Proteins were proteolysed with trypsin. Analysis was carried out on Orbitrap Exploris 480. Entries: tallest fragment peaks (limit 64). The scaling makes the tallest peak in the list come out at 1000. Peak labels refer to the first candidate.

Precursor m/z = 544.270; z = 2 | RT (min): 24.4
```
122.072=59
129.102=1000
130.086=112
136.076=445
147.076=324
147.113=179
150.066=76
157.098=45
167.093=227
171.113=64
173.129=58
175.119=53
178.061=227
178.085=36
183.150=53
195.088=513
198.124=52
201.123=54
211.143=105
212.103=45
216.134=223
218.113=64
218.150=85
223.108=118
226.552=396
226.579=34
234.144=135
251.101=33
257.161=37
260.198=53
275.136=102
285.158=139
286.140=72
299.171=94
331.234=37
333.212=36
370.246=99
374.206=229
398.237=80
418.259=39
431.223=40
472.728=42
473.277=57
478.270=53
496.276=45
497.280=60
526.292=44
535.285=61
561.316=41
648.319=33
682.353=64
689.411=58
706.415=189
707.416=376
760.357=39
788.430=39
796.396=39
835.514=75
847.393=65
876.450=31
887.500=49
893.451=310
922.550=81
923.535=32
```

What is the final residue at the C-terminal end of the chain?
The residue is lysine (K).

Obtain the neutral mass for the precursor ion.
The value is 1086.525 Da, the product of (m/z − 1.00728) and 2.

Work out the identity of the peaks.
147.113  y(1)
218.150  y(2)
478.270  y(4)
535.285  y(5)
682.353  y(6)
796.396  y(7)
893.451  y(8)
195.088  b(2)
129.102  y(1)-H2O
130.086  y(1)-NH3
201.123  y(2)-NH3
167.093  a(2)
136.076  imm. Y

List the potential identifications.
1. GHPNFGPYAK, probability 99%

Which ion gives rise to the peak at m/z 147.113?
Ion: y(1). m/z: 147.113. Corresponds to the last residue (K), charge 1+.

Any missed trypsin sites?
It has none.

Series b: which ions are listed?
b2.